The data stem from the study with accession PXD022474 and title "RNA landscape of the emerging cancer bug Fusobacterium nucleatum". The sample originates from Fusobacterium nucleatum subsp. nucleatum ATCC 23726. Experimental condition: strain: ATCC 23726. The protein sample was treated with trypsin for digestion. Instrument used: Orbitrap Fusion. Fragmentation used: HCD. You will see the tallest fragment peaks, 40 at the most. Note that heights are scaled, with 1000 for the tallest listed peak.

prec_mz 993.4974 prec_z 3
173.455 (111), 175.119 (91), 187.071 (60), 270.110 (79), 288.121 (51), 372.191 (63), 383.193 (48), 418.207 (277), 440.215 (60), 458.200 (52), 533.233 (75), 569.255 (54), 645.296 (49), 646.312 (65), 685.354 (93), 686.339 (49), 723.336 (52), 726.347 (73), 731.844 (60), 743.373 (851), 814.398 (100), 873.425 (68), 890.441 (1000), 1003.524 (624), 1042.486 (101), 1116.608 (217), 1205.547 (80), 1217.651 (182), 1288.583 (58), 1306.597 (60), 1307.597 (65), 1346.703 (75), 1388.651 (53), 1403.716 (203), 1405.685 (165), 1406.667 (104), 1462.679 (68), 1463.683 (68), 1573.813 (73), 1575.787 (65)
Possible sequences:
1) KVEDNVENNYTVGLGETLIFPLDNER, 0.99
Modified residues: none
Molecular formula: C130H204N34O46
Bond coverage: 18 of 25
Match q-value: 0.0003
Organism: Fusobacterium nucleatum
Order taken from the database: K1-V6, N24-E25
Peak annotations: 175.119 -> y1 | 187.071 -> internal GE | 270.110 -> internal GET-H2O | 288.121 -> internal GET | 372.191 -> y6++ | 418.207 -> y3 | 440.215 -> internal PLDN | 533.233 -> y4 | 569.255 -> b5-NH3 | 645.296 -> b11-NH3++ | 646.312 -> y5 | 685.354 -> b6 | 723.336 -> b13-NH3++ | 726.347 -> y6-NH3 | 731.844 -> b13++ | 743.373 -> y6 | 814.398 -> b7 | 873.425 -> y7-NH3 | 890.441 -> y7 | 1003.524 -> y8 | 1042.486 -> b9 | 1116.608 -> y9 | 1205.547 -> b10 | 1217.651 -> y10 | 1288.583 -> b11-H2O | 1306.597 -> b11 | 1307.597 -> b11 isotope | 1346.703 -> y11 | 1388.651 -> b12-NH3 | 1403.716 -> y12 | 1462.679 -> b13 | 1463.683 -> b13 isotope | 1573.813 -> y14 | 1575.787 -> b14